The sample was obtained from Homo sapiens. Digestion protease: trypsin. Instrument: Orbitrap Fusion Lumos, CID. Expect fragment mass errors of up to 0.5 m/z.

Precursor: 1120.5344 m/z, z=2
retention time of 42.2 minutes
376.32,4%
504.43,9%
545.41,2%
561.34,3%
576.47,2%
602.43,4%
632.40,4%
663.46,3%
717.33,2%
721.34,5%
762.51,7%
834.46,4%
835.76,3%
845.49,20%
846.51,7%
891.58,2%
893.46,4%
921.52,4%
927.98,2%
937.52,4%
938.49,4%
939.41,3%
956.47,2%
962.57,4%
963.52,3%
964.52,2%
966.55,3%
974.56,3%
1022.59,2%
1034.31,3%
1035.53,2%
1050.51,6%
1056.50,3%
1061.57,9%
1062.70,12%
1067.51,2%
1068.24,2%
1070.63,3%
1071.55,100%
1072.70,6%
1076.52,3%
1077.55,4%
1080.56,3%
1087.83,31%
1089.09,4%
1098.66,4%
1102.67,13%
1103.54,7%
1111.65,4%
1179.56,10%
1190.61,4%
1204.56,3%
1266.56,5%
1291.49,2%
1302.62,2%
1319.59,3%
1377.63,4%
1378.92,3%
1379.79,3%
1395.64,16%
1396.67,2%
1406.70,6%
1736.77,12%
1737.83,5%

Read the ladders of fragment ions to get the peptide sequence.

The precursor at m/z 1120.5344 with charge 2+ has a neutral mass of 2239.054 Da.

y ladder from the C-terminus, baseline water + proton = 19.018:
y1 376.32: +357.30 = K(+229.16)
y2 504.43: +128.11 = Q
y(n) 845.49: +341.06 = an open gap
y(n) 974.56: +129.07 = E
y(n) 1061.57: +87.01 = S
y(n) 1190.61: +129.04 = E
y(n) 1319.59: +128.98 = E
y(n) 1406.70: +87.11 = S
From the last y ion to the whole peptide (MH+): 833.36 = an open gap

For the b series, read from the N-terminus and start from a proton (1.007):
b(n) 561.34: +560.33 = an open gap
b(n) 721.34: +160.00 = C(+57.02)
b(n) 834.46: +113.12 = L/I
b(n) 921.52: +87.06 = S
b(n) 1050.51: +128.99 = E
b(n) 1179.56: +129.05 = E
b(n) 1266.56: +87.00 = S
b(n) 1395.64: +129.08 = E
b(n) 1736.77: +341.13 = an open gap
Subtracting water and the last b ion from MH+: 485.28 = possibly K(+229.16) + Q (order not shown)

Result: [560.33]C(+57.02)LSEESE[341.13]QK(+229.16), incomplete where a mass is shown. Mass does not tell L from I, so L stands for either.

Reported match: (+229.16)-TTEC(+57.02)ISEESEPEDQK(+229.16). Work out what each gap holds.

The gap of 560.33 is (+229.16)-TTE, calculated 560.301.
The gap of 341.13 is PED, calculated 341.122.
Peptide mass: 2239.057 Da (calculated).

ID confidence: 99%
Fragment assignments: 376.32 -> y1 | 504.43 -> y2 | 561.34 -> b3 | 602.43 -> y3-NH3 | 721.34 -> b4 | 834.46 -> b5 | 845.49 -> y5 | 846.51 -> y5 isotope | 893.46 -> a6 | 921.52 -> b6 | 956.47 -> y6-H2O | 974.56 -> y6 | 1022.59 -> a7 | 1050.51 -> b7 | 1061.57 -> y7 | 1111.65 -> parent-H2O++ | 1179.56 -> b8 | 1190.61 -> y8 | 1266.56 -> b9 | 1302.62 -> y9-NH3 | 1319.59 -> y9 | 1377.63 -> b10-H2O | 1395.64 -> b10 | 1396.67 -> b10 isotope | 1406.70 -> y10 | 1736.77 -> b13 | 1737.83 -> b13 isotope